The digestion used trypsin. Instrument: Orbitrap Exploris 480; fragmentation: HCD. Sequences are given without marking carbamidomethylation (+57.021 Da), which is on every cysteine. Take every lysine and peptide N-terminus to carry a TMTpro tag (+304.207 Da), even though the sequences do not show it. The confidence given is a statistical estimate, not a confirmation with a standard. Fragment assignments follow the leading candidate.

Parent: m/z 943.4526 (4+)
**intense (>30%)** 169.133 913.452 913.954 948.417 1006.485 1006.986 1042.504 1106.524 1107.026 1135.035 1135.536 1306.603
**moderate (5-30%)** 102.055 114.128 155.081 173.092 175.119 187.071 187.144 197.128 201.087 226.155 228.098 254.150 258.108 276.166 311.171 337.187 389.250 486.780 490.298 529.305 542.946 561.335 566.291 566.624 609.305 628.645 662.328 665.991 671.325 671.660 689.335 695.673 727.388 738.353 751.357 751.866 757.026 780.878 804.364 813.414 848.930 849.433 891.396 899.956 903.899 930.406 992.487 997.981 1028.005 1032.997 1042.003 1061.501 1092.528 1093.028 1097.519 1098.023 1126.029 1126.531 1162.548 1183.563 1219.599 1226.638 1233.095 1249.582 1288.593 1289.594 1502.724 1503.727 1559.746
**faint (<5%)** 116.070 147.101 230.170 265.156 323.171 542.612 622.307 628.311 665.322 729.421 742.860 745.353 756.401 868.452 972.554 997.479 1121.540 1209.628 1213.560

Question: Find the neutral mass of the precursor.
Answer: The m/z less the proton mass (1.00728), all multiplied by 4, is 3769.781 Da.

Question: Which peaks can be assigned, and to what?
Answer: Imm-E at 102.055; internal PG at 155.081; internal PV-CO at 169.133; internal AT at 173.092; y1 at 175.119; internal EG at 187.071; internal PV at 197.128; internal AE at 201.087; internal GPV at 254.150; internal AEG at 258.108; b2 2+ at 265.156; y2 at 276.166; internal GPVG at 311.171; y3 at 389.250; b6 2+ at 486.780; y4 at 490.298; b2 at 529.305; b13 3+ at 542.612; b13 3+ isotope at 542.946; y5 at 561.335; b14 3+ at 566.291; b14 3+ isotope at 566.624; b15 3+ at 609.305; b16 3+ at 628.311; b16 3+ isotope at 628.645; b17 3+ at 671.325; b17 3+ isotope at 671.660; b11 2+ at 727.388; b4 at 729.421; y14-H2O 2+ at 742.860; y14 2+ at 751.866; b20 3+ at 757.026; y6 at 804.364; b13 2+ at 813.414; b14 2+ at 848.930; b14 2+ isotope at 849.433; y7 at 891.396; b15 2+ at 913.452; b15 2+ isotope at 913.954; y8-H2O at 930.406; y8 at 948.417; b6 at 972.554; b17-H2O 2+ at 997.479; b17-H2O 2+ isotope at 997.981; b17 2+ at 1006.485; b17 2+ isotope at 1006.986; b18-H2O 2+ at 1032.997; b18 2+ at 1042.003; b18 2+ isotope at 1042.504; y9 at 1061.501; b19-H2O 2+ at 1097.519; b19-H2O 2+ isotope at 1098.023; b19 2+ at 1106.524; b19 2+ isotope at 1107.026; b20-H2O 2+ at 1126.029; b20-NH3 2+ at 1126.531; b20 2+ at 1135.035; b20 2+ isotope at 1135.536; y10 at 1162.548; b21 2+ at 1183.563; b22 2+ at 1233.095; y11 at 1249.582; y12-H2O at 1288.593; y12-H2O isotope at 1289.594; y12 at 1306.603; y14 at 1502.724; y14 isotope at 1503.727; y15 at 1559.746

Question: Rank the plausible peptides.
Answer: SHSLSRPGPTEGDAEGEAEGPVGSTLGSY[Phospho]ATLTR
Confidence: secure, 99%

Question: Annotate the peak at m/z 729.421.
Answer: m/z 729.421 is labelled b4, which refers to the first 4 residues (SHSL), charge 1+.